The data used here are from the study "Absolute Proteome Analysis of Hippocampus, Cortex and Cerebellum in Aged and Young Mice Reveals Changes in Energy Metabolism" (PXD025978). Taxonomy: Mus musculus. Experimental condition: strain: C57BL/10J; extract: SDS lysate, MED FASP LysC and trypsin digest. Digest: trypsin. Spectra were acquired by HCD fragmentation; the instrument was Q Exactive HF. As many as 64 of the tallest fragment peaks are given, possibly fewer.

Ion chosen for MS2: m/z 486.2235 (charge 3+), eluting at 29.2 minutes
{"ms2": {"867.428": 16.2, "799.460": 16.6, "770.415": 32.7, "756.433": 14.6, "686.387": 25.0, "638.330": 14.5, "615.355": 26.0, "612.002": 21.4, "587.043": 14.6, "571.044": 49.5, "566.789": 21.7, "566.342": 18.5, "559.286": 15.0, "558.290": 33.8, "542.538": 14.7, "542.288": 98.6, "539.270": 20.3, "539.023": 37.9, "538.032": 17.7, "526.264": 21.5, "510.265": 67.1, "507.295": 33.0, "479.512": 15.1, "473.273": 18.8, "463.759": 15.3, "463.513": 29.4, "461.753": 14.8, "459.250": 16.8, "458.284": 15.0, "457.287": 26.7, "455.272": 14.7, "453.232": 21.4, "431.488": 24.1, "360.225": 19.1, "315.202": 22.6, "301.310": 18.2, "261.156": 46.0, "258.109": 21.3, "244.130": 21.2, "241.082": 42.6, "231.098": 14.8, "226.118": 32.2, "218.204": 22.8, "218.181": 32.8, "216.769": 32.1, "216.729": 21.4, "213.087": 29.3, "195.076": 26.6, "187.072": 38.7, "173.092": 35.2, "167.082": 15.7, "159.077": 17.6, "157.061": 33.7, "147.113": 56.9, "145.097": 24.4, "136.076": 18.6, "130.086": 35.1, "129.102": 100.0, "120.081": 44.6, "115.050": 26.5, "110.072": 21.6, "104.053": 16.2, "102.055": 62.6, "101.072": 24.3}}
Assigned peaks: 129.102 (y1-18); 102.055 (a1); 147.113 (y1); 261.156 (y2); 120.081 (imm F); 241.082 (b2-18); 130.086 (y1-17); 507.295 (y4); 101.072 (imm Q); 453.232 (y7-17^2+); 244.130 (y2-17); 360.225 (y3); 104.053 (imm M); 231.098 (a2); 461.753 (y7^2+); 638.330 (y5)
Best match: EEEM(+15.99)RQMFVNK
Estimated confidence: 0.90
Lower-ranked matches: EEEMRQM(+15.99)FVNK (0.05)
Too few site-determining ions to place the modification firmly.
Modified residues: oxidation on M4 | Molecular formula: C60H97N17O21S2 | Explained intensity: 31% | Bonds covered: 6 of 10 | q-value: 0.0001 | From protein: Septin-8 (Septin8, Q8CHH9) | Residues: 341-351 | Species: Mus musculus | Measured neutral mass: 1455.649 Da | Order taken from the database: E1-M4, R5-Q6